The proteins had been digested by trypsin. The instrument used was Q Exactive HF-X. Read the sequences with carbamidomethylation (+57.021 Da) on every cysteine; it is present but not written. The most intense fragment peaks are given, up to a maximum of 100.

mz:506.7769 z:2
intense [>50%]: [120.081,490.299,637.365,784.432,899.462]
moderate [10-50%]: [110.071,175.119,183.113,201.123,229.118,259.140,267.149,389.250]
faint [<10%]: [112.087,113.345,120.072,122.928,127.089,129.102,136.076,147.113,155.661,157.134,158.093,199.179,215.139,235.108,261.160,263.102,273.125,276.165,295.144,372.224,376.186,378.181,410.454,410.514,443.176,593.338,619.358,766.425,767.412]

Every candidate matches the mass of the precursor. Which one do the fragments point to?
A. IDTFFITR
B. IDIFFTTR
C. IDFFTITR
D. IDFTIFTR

Answer C: IDFFTITR.

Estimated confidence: 99%
Annotation: 120.081 is imm F, 784.432 is y6, 490.299 is y4, 899.462 is y7, 637.365 is y5, 229.118 is b2, 201.123 is a2, 175.119 is y1, 259.140 is y2-NH3, 267.149 is int. FF-CO, 389.250 is y3, 619.358 is y5-H2O, 276.165 is y2, 235.108 is int. DF-CO, 215.139 is int. TI, 766.425 is y6-H2O, 767.412 is y6-NH3, 295.144 is int. FF, 263.102 is int. DF, 376.186 is b3, 372.224 is y3-NH3, 112.087 is imm R-NH3, 158.093 is y1-NH3